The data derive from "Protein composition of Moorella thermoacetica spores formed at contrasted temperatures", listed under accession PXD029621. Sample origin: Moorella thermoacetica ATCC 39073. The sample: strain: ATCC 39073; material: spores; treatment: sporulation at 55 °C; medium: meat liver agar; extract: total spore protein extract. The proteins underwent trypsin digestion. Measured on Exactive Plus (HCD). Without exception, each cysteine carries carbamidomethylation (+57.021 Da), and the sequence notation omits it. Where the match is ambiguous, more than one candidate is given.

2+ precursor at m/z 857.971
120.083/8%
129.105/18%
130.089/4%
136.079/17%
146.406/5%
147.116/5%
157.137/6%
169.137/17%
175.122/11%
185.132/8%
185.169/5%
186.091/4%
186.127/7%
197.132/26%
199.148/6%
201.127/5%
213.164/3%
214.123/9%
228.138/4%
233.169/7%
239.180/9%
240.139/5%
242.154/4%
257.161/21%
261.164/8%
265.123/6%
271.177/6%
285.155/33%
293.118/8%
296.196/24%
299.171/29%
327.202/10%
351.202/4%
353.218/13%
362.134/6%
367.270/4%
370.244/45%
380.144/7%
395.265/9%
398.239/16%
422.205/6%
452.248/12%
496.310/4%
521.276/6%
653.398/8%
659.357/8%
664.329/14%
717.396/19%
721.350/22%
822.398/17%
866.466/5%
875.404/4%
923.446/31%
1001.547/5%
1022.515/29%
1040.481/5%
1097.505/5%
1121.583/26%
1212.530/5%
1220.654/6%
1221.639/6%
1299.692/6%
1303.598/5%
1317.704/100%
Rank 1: LAGGVPVVVTTGPDTGFK - 99%
Intensity explained: 57%
Backbone bonds with an ion: 11 of 17
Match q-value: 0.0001
Stretches of unproven order: L1-G4, P13-D14, G16-K18
Matched peaks: 271.177 [a4]; 285.155 [AGGV internal]; 296.196 [VPV internal]; 299.171 [b4]; 351.202 [y3]; 353.218 [GVPV internal]; 370.244 [a5]; 395.265 [VPVV internal]; 398.239 [b5]; 452.248 [y4]; 496.310 [PVVVT internal]; 659.357 [y13^2]; 664.329 [y6]; 721.350 [y7]; 822.398 [y8]; 923.446 [y9]; 1022.515 [y10]; 1121.583 [y11]; 1220.654 [y12]; 1299.692 [y13-H2O]; 1317.704 [y13]